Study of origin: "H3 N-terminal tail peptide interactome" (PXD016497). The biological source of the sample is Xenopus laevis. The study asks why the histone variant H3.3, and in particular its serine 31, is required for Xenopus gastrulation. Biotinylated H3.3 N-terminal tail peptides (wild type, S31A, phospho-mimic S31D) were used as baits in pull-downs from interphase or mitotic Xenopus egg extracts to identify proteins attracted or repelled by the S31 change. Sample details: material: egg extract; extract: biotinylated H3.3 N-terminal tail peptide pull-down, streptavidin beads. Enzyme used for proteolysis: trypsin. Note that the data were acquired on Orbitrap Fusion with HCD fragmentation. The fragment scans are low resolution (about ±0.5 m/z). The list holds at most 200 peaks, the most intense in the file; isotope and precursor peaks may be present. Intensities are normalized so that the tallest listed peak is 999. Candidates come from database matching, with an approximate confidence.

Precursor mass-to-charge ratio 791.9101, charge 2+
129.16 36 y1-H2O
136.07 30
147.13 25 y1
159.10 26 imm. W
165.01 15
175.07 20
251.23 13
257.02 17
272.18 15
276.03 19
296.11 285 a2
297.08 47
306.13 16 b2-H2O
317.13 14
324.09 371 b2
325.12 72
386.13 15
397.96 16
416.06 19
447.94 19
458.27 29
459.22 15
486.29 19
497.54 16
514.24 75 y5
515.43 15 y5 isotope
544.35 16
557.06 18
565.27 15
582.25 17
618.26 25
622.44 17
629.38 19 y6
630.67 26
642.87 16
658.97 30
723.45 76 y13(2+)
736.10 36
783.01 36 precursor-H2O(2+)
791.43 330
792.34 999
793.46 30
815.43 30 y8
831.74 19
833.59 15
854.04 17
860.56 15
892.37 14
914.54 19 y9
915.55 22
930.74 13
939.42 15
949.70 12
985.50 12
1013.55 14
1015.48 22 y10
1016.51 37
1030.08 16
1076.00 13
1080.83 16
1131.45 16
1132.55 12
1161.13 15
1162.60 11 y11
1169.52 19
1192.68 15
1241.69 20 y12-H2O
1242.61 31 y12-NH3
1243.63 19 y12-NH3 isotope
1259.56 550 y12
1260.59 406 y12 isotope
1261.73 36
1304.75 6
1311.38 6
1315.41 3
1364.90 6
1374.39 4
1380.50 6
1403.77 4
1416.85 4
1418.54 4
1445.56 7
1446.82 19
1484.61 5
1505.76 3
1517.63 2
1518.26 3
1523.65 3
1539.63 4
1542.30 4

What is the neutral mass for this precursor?
It comes to 1581.806 Da, via (m/z − 1.00728) × 2.

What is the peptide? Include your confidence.
HWPFTVVSDGGRPK (prob. 0.99)